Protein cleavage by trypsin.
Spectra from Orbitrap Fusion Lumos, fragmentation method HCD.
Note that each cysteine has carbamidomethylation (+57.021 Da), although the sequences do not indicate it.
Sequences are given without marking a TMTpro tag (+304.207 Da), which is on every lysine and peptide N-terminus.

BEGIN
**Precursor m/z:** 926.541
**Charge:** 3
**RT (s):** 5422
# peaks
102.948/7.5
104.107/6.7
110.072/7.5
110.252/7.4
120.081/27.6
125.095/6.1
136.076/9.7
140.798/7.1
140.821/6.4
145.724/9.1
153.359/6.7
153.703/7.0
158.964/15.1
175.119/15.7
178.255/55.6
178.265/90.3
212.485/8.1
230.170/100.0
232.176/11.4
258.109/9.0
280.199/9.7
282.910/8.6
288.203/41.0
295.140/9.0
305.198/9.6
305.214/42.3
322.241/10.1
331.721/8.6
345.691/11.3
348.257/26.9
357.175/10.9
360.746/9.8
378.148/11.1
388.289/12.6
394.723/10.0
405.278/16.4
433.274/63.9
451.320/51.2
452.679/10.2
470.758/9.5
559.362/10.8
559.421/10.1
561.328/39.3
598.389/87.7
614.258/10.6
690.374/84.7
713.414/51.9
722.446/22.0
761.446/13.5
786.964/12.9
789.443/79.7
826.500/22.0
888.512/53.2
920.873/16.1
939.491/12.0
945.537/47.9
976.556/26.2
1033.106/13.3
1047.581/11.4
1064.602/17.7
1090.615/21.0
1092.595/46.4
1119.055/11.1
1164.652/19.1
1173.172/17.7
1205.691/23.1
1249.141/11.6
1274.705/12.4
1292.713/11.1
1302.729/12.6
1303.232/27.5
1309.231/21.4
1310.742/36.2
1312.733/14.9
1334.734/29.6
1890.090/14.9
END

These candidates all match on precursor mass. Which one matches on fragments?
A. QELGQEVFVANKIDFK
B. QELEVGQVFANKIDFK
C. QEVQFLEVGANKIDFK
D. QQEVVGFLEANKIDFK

D, that is, QQEVVGFLEANKIDFK. b and y ions with a match: 11 for A, 11 for B, 12 for C and 20 for D.

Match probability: 0.99
Peak assignments:
451.320,y1 +K
598.389,y2 +F
713.414,y3 +D
826.500,y4 +I
722.446,y7++ +ANK
786.964,y8++ +E
1890.090,y11 +GFL
1173.172,y15++
433.274,b1 +Q
561.328,b2 +Q
690.374,b3 +E
789.443,b4 +V
888.512,b5 +V
945.537,b6 +G
1092.595,b7 +F
1205.691,b8 +L
1334.734,b9 +E
976.556,b12++ +ANK
1033.106,b13++ +I
1090.615,b14++ +D
1164.652,y15-NH3++
405.278,a1
761.446,a4
1064.602,a7
920.873,parent-NH3+++
258.109,internal-QE
357.175,internal-QEV
120.081,imm(F)
305.214,whole tag